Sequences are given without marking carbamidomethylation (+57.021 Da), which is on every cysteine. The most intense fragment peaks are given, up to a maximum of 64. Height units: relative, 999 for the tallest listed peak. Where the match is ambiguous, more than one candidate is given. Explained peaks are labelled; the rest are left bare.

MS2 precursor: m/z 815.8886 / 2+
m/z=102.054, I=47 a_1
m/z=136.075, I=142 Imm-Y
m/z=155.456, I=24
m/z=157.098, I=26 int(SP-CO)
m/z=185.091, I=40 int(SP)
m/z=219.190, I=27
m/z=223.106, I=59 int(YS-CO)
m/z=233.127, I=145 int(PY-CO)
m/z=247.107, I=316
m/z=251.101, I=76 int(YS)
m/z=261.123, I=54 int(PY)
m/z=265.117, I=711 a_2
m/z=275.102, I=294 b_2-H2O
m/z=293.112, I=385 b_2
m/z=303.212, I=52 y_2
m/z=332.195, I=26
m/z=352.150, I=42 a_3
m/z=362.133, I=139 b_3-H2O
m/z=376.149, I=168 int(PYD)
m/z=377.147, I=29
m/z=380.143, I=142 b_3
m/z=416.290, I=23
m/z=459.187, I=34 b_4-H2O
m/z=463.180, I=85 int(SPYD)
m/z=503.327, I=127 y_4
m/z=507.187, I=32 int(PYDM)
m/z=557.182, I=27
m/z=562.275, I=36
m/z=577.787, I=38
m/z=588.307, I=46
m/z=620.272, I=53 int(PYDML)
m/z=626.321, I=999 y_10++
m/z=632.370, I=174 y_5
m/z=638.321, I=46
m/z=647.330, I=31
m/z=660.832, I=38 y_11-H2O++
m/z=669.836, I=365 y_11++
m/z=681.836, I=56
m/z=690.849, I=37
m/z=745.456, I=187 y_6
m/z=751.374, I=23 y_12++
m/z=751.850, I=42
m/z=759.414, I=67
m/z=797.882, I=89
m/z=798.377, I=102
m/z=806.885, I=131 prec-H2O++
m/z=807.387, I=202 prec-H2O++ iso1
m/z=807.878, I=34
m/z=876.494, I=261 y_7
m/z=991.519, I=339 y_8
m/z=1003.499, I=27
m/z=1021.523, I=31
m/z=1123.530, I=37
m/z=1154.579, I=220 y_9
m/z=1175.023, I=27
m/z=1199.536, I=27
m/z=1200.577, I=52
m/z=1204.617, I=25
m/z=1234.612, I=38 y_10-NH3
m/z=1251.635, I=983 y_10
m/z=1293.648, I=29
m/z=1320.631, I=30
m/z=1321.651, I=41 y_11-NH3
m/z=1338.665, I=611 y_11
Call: [Acetyl]-SYSPYDMLESIRK
How sure: 0.99
PTMs: acetylation on the N-terminus | Formula: C72H111N17O24S | Monoisotopic mass: 1629.7709 Da | Explained intensity: 84% | Bond coverage: 10 of 12 | Observed mass: 1629.763 Da | Order taken from the database: S10-I11, R12-K13

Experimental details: Taxon: Homo sapiens. Proteolysis was carried out with trypsin. Precursors were fragmented using HCD.